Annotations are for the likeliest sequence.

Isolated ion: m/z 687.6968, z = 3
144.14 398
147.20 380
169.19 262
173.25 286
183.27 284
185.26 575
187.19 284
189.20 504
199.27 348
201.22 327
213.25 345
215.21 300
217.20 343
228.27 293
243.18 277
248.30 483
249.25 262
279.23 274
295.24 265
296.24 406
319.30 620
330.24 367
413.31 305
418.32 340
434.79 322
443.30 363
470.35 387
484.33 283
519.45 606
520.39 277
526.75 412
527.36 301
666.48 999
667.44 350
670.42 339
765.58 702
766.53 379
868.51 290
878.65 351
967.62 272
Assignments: 147.20 y1, 248.30 y2, 319.30 y3, 418.32 y4, 519.45 y5, 666.48 y6, 765.58 y7, 878.65 y8, 484.33 y13+++, 217.20 b2, 296.24 b3-H2O, 189.20 a2, 520.39 y5 iso1, 667.44 y6 iso1, 766.53 y7 iso1
First choice: DTPPSIDKDDVLVFTVATK
Posterior probability: 99%
Molecular formula: C92H149N21O32
Intensity explained: 46%
From protein: Procollagen-lysine,2-oxoglutarate 5-dioxygenase 3 isoform X3 (LOC100578909, A0A7M7IH56)
Location: 23-41
Measured neutral mass: 2060.069 Da
Peptide ends: one end was not made by the enzyme
Order not fixed by the main ion series: D1-T2, P3-I6, D7-V11

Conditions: The sample was obtained from Apis mellifera. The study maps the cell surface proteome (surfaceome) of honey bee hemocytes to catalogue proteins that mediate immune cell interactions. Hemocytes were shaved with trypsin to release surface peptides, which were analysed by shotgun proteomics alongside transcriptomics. Sample conditions: material: hemocytes; extract: cell-surface tryptic shaving peptides. Digestion protease: trypsin. Fragmentation: HCD; instrument: Orbitrap Exploris 240. Fragment masses are of low resolution, good to about 0.5 m/z.